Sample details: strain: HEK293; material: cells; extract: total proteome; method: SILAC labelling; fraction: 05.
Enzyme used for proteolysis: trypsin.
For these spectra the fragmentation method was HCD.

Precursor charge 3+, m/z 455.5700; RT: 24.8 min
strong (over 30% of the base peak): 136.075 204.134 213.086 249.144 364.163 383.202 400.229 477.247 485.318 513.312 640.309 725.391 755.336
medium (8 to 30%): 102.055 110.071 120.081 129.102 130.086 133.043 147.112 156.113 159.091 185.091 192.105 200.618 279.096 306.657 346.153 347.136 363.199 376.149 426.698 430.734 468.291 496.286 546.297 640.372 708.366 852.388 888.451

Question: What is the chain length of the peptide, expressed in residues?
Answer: It has 11 residues.

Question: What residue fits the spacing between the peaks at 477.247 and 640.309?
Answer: Delta = 163.062; match: tyrosine (Y) (residue mass 163.063).

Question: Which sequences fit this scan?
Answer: KRDIPDYLC[Carbamidomethyl]GK [near certain, 99%]

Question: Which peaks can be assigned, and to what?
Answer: 129.102: y1-H2O | 130.086: y1-NH3 | 133.043: Imm-C(cam) | 136.075: Imm-Y | 147.112: y1 | 185.091: internal PD-CO | 192.105: b3-NH3^2+ | 200.618: b3^2+ | 204.134: y2 | 213.086: internal PD | 279.096: internal DY | 346.153: y3-H2O | 347.136: y3-NH3 | 363.199: b6^2+ | 364.163: y3 | 376.149: internal PDY | 383.202: b3-NH3 | 400.229: b3 | 426.698: y7^2+ | 477.247: y4 | 485.318: a4 | 496.286: b4-NH3 | 513.312: b4 | 640.309: y5 | 708.366: b6-NH3 | 725.391: b6 | 755.336: y6 | 852.388: y7 | 888.451: b7

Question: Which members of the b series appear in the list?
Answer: b3, b4, b6 and b7.

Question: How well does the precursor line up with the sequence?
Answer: The calculated m/z equals 455.5712; accordingly, the error equals -2.7 ppm.

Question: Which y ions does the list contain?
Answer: y1, y2, y3, y4, y5, y6 and y7.